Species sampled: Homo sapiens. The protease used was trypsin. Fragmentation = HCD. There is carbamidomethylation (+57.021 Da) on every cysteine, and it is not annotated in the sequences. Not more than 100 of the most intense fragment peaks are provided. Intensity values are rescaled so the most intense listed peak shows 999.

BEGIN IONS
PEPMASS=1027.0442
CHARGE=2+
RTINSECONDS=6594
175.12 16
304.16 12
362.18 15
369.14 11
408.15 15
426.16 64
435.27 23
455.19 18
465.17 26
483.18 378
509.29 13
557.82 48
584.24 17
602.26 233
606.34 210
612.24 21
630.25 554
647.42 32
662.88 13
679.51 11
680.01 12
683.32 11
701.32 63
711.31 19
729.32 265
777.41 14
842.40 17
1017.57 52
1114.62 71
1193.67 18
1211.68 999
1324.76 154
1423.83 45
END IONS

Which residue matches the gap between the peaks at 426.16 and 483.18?
gap=57.02; residue=glycine (G); residue mass=57.02

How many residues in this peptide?
Peptide length = 20 residues.

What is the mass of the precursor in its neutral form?
2052.074 Da, i.e. (m/z − 1.00728) × 2.

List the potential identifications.
[-17.0265]-QEAGGGFVLPPPGTDLVFLR [0.99]

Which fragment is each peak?
y(1) = 175.12 | internal GFV = 304.16 | b(4) = 369.14 | b(5)-H2O = 408.15 | b(5) = 426.16 | y(3) = 435.27 | a(6) = 455.19 | b(6)-H2O = 465.17 | b(6) = 483.18 | y(10)²⁺ = 557.82 | a(7) = 602.26 | y(11)²⁺ = 606.34 | b(7)-H2O = 612.24 | b(7) = 630.25 | y(5) = 647.42 | y(12)²⁺ = 662.88 | a(8) = 701.32 | b(8)-H2O = 711.31 | b(8) = 729.32 | b(9) = 842.40 | y(9) = 1017.57 | y(10) = 1114.62 | y(11)-H2O = 1193.67 | y(11) = 1211.68 | y(12) = 1324.76 | y(13) = 1423.83

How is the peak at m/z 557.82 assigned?
For m/z 557.82, the assignment is y(10)²⁺: the last 10 residues (PPGTDLVFLR), charge 2+.

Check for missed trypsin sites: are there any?
Missed sites: 0.